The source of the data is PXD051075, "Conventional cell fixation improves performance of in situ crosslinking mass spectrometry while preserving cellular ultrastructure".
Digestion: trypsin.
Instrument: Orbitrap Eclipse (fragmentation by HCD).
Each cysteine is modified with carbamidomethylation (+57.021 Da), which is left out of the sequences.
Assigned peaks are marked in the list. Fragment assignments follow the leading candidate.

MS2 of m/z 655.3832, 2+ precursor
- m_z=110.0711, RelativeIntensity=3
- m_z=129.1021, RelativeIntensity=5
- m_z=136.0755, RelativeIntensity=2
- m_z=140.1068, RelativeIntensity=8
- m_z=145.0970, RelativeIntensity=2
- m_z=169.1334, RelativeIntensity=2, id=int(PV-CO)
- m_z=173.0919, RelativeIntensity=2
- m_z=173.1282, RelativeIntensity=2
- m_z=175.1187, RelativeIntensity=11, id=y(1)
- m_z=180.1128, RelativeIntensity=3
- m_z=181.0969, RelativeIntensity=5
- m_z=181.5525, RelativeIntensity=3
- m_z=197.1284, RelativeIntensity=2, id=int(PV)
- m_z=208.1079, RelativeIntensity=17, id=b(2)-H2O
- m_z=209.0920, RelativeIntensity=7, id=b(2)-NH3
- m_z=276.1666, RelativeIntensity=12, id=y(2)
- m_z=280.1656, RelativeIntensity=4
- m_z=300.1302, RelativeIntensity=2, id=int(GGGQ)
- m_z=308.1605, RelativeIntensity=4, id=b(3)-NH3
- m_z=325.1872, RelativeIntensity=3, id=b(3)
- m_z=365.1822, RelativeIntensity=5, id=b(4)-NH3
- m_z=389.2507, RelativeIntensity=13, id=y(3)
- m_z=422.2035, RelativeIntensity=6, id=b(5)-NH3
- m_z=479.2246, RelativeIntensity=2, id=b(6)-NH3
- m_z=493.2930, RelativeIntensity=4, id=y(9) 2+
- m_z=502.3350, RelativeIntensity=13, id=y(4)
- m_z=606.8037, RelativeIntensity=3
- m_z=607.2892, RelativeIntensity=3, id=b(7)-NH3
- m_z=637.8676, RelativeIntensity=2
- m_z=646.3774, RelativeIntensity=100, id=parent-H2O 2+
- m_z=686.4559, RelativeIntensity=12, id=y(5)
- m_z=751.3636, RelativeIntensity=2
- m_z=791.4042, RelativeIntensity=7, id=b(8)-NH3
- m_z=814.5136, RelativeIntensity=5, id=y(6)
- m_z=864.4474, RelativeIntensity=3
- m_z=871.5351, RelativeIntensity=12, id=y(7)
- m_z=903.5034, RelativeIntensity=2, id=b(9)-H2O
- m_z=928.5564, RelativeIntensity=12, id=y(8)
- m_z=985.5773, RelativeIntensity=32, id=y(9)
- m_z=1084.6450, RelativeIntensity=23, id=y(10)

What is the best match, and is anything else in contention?
QPVGGGQK(prop)LLTR
Estimated confidence: 90%

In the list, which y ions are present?
y1, y2, y3, y4, y5, y6, y7, y8, y9 and y10.

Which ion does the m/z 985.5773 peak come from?
m/z 985.5773 is identified as y(9), representing the last 9 residues (GGGQKLLTR), charge 1+.